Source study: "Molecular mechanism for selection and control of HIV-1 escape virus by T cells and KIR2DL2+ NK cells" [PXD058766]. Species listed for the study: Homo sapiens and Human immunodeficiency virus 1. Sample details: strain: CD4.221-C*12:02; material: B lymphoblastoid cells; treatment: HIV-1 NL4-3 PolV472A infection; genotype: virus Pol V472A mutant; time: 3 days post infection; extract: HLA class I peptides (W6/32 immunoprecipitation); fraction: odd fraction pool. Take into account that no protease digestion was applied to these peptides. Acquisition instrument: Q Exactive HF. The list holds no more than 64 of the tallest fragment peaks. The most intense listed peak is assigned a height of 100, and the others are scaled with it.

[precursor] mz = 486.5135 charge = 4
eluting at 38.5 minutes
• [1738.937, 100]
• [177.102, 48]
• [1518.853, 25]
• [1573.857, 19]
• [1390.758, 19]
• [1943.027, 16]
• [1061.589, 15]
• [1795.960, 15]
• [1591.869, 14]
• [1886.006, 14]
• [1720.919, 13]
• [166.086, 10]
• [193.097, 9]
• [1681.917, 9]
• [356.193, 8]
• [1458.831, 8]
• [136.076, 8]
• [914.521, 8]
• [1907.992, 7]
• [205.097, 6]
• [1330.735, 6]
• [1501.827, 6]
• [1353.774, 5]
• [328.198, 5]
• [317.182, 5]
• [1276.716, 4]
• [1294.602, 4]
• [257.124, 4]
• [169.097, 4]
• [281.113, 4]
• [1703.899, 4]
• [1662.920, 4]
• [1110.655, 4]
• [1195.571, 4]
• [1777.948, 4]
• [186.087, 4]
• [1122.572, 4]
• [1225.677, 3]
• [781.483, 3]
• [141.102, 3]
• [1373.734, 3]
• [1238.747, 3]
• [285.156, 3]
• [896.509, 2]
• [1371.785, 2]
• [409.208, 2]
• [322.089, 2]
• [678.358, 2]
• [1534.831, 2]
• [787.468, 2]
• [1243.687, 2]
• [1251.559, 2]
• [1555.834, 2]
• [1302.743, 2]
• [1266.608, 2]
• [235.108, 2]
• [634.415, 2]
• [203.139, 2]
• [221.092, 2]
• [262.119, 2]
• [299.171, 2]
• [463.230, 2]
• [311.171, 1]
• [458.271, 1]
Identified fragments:
  1738.937 y14+
  177.102 a2+
  1518.853 y12+
  1390.758 y11+
  1943.027 prec+
  1061.589 y8+
  1886.006 y15+
  1720.919 y14-H2O+
  166.086 y1+
  193.097 GY-CO internal
  1681.917 y13+
  136.076 Y immonium
  914.521 y7+
  205.097 b2+
  1501.827 y12-NH3+
  1276.716 y10+
  281.113 y2+
  1662.920 b14+
  1777.948 b15+
  1373.734 y11-NH3+
  896.509 y7-H2O+
  409.208 y3+
  1534.831 b13+
  221.092 GY internal
  262.119 b3+
  463.230 GYKN internal
  458.271 KNSK internal
Top hit: GFGYKNSKFHRVIKDF, probability 0.99
Modifications: none | Chemical formula: C92H135N25O22 | Bond coverage: 11 of 15 | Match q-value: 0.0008 | Protein: Peptidyl-prolyl cis-trans isomerase B (PPIB, P23284) | Position in protein: 85-100 | Precursor neutral mass: 1942.025 Da | Order taken from the database: S7-K8, H10-I13